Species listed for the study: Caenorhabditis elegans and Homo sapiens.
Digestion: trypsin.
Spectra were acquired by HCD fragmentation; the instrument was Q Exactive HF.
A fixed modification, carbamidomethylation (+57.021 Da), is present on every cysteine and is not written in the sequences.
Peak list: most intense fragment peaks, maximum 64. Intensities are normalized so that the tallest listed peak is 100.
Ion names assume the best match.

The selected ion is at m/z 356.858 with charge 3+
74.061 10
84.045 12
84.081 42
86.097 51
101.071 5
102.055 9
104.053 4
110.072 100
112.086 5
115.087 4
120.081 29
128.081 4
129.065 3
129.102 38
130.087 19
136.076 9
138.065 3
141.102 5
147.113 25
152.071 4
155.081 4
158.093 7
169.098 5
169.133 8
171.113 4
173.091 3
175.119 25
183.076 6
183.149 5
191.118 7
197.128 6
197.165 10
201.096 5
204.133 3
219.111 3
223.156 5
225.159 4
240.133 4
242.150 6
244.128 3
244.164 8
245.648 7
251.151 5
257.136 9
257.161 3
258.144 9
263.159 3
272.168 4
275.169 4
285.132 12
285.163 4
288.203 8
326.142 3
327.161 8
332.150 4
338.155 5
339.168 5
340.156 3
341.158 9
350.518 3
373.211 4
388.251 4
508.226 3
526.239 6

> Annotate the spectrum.
147.113 (y1 +K) | 74.061 (y1 2+) | 275.169 (y2 +Q) | 388.251 (y3 +I) | 263.159 (y4 2+ +H) | 285.132 (b2 +HF) | 341.158 (b6 2+) | 129.102 (y1-H2O) | 130.087 (y1-NH3) | 257.161 (y2-H2O) | 258.144 (y2-NH3) | 338.155 (b3-H2O) | 526.239 (b5-H2O) | 332.150 (b6-H2O 2+) | 257.136 (a2) | 191.118 (int(FA-CO)) | 219.111 (int(FA)) | 242.150 (int(IQ)) | 251.151 (int(HI)) | 326.142 (int(STH)) | 84.045 (Imm-Q-NH3) | 84.081 (Imm-K-NH3) | 86.097 (Imm-L/I) | 101.071 (Imm-Q) | 110.072 (Imm-H) | 120.081 (Imm-F)

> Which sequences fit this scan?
{"HFASTHIQK": "98%"}